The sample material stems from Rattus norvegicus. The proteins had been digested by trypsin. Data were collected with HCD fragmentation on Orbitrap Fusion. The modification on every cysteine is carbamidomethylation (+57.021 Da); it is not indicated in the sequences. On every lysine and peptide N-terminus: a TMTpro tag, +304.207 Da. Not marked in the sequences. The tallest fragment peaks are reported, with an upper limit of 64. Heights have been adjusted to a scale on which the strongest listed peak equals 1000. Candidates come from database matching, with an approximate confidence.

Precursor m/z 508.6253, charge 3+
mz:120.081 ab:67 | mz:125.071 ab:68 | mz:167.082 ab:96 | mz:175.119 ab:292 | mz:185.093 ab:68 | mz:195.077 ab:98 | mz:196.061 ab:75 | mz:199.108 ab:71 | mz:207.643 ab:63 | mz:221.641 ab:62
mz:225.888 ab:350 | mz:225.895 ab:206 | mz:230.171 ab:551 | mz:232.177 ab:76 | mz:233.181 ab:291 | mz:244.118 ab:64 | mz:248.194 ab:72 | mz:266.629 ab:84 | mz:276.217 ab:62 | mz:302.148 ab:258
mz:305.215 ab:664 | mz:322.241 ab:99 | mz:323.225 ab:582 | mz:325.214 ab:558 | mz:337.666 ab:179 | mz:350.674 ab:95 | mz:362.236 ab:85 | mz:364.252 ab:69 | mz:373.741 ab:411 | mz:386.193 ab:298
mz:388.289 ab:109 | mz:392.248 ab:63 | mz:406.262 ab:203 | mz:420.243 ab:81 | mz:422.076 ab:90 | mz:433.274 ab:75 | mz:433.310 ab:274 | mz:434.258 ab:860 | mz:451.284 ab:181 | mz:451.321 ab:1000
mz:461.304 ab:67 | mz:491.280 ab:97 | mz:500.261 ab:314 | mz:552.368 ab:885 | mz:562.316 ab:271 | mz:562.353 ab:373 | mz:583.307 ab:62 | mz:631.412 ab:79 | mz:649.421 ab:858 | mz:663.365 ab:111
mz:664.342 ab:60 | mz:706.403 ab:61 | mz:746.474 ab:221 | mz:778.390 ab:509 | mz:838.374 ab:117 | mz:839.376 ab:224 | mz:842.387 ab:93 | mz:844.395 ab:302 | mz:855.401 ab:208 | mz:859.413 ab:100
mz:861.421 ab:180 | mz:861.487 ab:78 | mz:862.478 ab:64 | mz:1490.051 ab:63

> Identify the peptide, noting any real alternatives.
EQTDPPTK
Reliability: firm
Close rivals: n/a

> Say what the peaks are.
199.108 = int. PT | 305.215 = cleaved tag | 325.214 = y3++ | 373.741 = y4++ | 406.262 = a1+ | 433.310 = y1-H2O+ | 434.258 = b1+ | 451.321 = y1+ | 552.368 = y2+ | 562.316 = b2+ | 631.412 = y3-H2O+ | 649.421 = y3+ | 663.365 = b3+ | 746.474 = y4+ | 778.390 = b4+

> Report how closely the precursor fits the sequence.
The computed m/z is 508.6235; the error is therefore +3.4 ppm.